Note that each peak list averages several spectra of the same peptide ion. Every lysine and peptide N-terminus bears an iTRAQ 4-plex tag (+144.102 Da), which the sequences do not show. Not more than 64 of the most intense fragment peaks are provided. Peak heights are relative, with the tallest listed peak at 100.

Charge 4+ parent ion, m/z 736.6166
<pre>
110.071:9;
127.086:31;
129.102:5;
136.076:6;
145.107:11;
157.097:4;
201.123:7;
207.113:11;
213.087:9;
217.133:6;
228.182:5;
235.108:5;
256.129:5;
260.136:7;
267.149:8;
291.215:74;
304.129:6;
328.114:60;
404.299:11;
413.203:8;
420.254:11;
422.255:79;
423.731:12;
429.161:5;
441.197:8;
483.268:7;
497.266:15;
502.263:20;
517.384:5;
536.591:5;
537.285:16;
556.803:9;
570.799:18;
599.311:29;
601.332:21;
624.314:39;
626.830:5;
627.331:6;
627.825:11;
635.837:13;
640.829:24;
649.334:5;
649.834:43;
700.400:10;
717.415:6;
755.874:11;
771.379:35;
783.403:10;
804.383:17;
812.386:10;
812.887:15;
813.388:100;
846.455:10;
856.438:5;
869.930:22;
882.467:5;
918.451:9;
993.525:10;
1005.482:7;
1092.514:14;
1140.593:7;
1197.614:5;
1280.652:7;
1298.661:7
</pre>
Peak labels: 291.215 -> y1 +K, 422.255 -> y2 +M, 537.285 -> y3 +D, 624.314 -> y4 +S, 771.379 -> y5 +F, 918.451 -> y6 +F, 1005.482 -> y7 +S, 1092.514 -> y8 +S, 717.415 -> b4, 846.455 -> b5 +E, 423.731 -> b5++, 993.525 -> b6 +F, 497.266 -> b6++, 1140.593 -> b7 +F, 570.799 -> b7++, 1197.614 -> b8 +G, 599.311 -> b8++, 1298.661 -> b9 +T, 649.834 -> b9++, 755.874 -> b11++ +PD, 813.388 -> b12++ +D, 869.930 -> b13++ +L, 260.136 -> y3-H2O++, 1280.652 -> b9-H2O, 640.829 -> b9-H2O++, 804.383 -> b12-H2O++, 201.123 -> internal IS, 207.113 -> internal SF-CO, 213.087 -> internal PD, 235.108 -> internal SF, 256.129 -> internal GTP, 328.114 -> internal PDD, 429.161 -> internal TPDD, 441.197 -> internal PDDL, 145.107 -> intact tag
Candidate peptides:
#1 NGKEEFFGTPDDLISSFFSDMK (confidence 99%)
Chemical formula: C125[13C]9H199N28[15N]3O41S
Calculated mass: 2942.4373 Da

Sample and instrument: The sample originates from Plasmodium falciparum. For these spectra the fragmentation method was HCD.